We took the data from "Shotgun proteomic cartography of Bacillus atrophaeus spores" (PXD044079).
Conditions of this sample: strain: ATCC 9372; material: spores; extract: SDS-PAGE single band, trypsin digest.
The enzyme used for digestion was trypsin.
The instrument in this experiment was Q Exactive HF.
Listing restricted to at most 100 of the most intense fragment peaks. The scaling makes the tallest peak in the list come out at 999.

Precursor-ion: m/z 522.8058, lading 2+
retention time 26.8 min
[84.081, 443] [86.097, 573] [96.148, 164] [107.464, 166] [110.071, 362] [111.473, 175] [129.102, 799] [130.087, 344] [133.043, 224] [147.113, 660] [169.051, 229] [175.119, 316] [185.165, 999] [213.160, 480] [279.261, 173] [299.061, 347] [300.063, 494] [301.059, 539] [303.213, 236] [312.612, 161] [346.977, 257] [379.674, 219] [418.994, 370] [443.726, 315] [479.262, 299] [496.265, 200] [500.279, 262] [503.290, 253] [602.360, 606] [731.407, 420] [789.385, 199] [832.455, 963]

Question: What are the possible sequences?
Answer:
1. VLTEVAEKR - very strong

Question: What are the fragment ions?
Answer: 185.17 (a2), 832.46 (y7), 602.36 (y5), 86.10 (imm. L/I), 213.16 (b2), 84.08 (imm. K-NH3), 731.41 (y6), 175.12 (y1), 503.29 (y4), 303.21 (y2)

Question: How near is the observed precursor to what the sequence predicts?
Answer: Compared with the calculated m/z (522.8060), the error amounts to -0.4 ppm.

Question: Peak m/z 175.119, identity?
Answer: The ion observed at m/z 175.119 is y1. It represents the last residue (R), charge 1+.

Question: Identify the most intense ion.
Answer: m/z 185.165 is a2: the first 2 residues (VL), charge 1+, minus CO.

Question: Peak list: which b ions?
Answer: b2.